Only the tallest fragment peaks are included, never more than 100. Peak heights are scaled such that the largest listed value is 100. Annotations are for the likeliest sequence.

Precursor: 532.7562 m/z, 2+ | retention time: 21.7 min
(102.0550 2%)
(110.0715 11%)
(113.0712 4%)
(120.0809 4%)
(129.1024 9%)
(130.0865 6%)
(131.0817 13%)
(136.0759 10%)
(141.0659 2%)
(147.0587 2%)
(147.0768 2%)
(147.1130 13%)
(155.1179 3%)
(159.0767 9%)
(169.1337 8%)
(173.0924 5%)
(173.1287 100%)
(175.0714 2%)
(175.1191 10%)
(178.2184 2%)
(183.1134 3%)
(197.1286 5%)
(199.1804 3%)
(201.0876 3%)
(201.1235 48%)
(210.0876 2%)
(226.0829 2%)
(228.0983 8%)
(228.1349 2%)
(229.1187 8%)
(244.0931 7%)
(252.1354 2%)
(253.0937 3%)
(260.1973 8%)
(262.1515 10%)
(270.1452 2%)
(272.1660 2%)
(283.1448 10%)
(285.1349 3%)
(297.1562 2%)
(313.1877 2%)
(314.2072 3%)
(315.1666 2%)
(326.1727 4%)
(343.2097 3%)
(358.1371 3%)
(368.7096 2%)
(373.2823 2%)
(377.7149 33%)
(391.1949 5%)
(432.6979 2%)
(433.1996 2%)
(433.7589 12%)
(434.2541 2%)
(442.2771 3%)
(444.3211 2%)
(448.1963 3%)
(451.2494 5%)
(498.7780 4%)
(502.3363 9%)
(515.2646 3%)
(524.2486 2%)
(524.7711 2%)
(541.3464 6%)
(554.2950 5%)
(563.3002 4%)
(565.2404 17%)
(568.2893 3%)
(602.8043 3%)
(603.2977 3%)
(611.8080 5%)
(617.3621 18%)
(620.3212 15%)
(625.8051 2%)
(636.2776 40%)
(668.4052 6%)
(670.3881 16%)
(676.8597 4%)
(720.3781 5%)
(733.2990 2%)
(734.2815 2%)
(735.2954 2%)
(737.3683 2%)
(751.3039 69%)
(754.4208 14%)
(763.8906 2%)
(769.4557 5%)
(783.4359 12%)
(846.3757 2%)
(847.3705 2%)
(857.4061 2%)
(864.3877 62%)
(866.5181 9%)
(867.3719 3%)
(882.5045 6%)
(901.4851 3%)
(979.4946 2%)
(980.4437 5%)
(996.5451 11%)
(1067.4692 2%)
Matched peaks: y1 at 175.1191; y2 at 262.1515; y3 at 391.1949; y4 at 565.2404; y5 at 636.2776; y6 at 751.3039; y7 at 864.3877; y7(2+) at 432.6979; b2 at 201.1235; b3 at 314.2072; y6-H2O at 733.2990; y6-NH3 at 734.2815; y7-H2O at 846.3757; b2-H2O at 183.1134; a2 at 173.1287; LD internal at 229.1187; imm(E) at 102.0550; y7(2+) isotope at 433.1996
Assignment: SLLDAC[Propionamide]ESR
Estimated probability: 0.90
Mods: propionamide on C6
Chemical formula: C42H73N13O17S
Mass error: +1.0 ppm
Bond coverage: 7 of 8
Species: Homo sapiens
Measured neutral mass: 1063.498 Da

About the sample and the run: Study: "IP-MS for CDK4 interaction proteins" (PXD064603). The sample was obtained from Homo sapiens. The sample: strain: HEK-293T; material: cells; genotype: Flag empty vector; treatment: anti-Flag immunoprecipitation; time: 48 h after transfection; extract: Flag M2-agarose pull-down, SDS-PAGE. Enzyme used for proteolysis: trypsin. The measurements used Orbitrap Fusion Lumos as the mass spectrometer and HCD for fragmentation.